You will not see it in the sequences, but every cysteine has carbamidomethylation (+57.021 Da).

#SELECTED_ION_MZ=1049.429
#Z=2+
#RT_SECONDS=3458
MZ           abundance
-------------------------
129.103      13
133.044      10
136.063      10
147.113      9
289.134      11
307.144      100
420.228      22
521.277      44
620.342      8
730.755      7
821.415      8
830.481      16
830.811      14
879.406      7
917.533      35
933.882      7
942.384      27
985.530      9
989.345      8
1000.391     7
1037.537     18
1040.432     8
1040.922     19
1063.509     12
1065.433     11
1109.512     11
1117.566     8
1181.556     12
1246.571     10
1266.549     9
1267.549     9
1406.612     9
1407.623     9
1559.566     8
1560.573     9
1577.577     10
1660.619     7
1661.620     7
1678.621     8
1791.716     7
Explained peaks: 147.113: y1 +K; 307.144: y2 +C; 420.228: y3 +I; 521.277: y4 +T; 620.342: y5 +V; 821.415: y7 +NS; 1109.512: y9 +CQ; 1246.571: y10 +H; 1406.612: y11 +C; 942.384: y15(2+); 989.345: b8; 1577.577: b13; 1678.621: b14 +T; 1791.716: b15 +I; 129.103: y1-H2O; 289.134: y2-H2O; 730.755: b12-H2O(2+); 1559.566: b13-H2O; 1560.573: b13-NH3; 1660.619: b14-H2O; 1661.620: b14-NH3; 830.811: b14-H2O(2+); 1040.432: precursor-H2O(2+); 1040.922: precursor-NH3(2+); 133.044: immonium C(cam); 1407.623: y11 M+1
Interpretation: VDSCTECHCQNSVTICK [almost certain, 99%]
Mods: only the fixed ones
Chemical formula: C80H132N26O32S4
Calculated monoisotopic mass: 2096.8384 Da
Intensity explained: 70%
Bonds covered: 10 of 16
Species: Homo sapiens
Precursor neutral mass: 2096.843 Da
Stretches of unproven order: V1-D2, S3-E6, C9-Q10, N11-S12

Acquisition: The sample comes from Homo sapiens. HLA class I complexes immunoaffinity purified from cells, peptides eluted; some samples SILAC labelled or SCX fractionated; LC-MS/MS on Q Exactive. How were the ions fragmented? By HCD.